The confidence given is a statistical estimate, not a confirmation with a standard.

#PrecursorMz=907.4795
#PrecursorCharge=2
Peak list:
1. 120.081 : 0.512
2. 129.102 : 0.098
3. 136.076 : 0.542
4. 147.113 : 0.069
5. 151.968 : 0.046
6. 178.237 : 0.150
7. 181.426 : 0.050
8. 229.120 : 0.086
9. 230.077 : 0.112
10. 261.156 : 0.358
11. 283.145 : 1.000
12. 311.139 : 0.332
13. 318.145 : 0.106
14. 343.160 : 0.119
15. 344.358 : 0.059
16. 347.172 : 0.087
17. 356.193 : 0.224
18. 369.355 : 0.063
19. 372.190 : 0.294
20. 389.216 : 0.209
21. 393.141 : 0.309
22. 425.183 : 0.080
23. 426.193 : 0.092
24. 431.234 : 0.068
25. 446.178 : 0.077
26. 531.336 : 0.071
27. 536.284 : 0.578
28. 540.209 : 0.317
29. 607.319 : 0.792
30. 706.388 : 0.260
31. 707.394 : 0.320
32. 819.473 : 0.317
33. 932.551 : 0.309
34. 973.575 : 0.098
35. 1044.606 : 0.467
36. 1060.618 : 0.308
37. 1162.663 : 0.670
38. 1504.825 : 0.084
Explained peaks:
120.081: immonium F
129.102: y(1)-H2O
136.076: immonium Y
147.113: y(1)
229.120: internal DL
230.077: internal ND
261.156: y(2)
283.145: a(2)
311.139: b(2)
343.160: internal NDL
347.172: internal AFQ
372.190: y(3)-NH3
389.216: y(3)
393.141: internal YND
425.183: b(3)
536.284: y(4)
540.209: b(4)
607.319: y(5)
706.388: y(6)
819.473: y(7)
932.551: y(8)
1060.618: y(9)
First choice: FYNDLTQLLVAFQNK (very strong)
Molecular formula: C85H128N20O24; Calculated mass: 1812.9410 Da; Precursor error: +1.9 ppm; Bond coverage: 12 of 14

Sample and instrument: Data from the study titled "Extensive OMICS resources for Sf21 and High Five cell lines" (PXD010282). Species listed for the study: Spodoptera frugiperda and Trichoplusia ni. Conditions of this sample: strain: High Five; material: cells; extract: tryptic peptides, high pH reversed-phase prefractionated; method: MaxQuant Andromeda peak list, HCD FTMS. Cleavage enzyme: trypsin. Fragment peaks have been charge-reduced to 1+ wherever their charge could be determined.